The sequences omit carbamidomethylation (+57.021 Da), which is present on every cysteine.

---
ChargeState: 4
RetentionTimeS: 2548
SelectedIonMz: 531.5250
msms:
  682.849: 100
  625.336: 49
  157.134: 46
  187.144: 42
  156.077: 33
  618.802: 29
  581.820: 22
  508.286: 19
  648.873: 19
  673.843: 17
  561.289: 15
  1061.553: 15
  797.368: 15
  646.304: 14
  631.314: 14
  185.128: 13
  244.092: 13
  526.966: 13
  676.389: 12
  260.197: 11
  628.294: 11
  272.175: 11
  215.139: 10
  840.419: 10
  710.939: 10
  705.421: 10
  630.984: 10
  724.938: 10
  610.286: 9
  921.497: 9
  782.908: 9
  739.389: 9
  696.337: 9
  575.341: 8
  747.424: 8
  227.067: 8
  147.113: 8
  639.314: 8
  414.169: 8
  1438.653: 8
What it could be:
1) TLQTDSIDSFETQRTPRK 0.99
Mods: none
Chemical formula: C89H147N27O33
Cleavages seen: 9 of 17
Protein match: Retinoblastoma-associated protein (RB1, P06400)
Residues: 342-359
Species: Homo sapiens
Measured neutral mass: 2122.071 Da
Fragment annotation:
147.11,y1
187.14,a2
215.14,b2
508.29,y8 2+
581.82,y9 2+
625.34,y10 2+
628.29,b6-H2O
646.30,b6
673.84,y11-H2O 2+
682.85,y11 2+
739.39,y12 2+
782.91,y13 2+
840.42,y14 2+

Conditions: organism=Homo sapiens. Sample conditions: strain: U2OS; treatment: hydroxyurea; time: 2 h; extract: His10-SUMO-2 conjugate purification (denaturing). For digestion, trypsin was used. Which fragmentation method? HCD.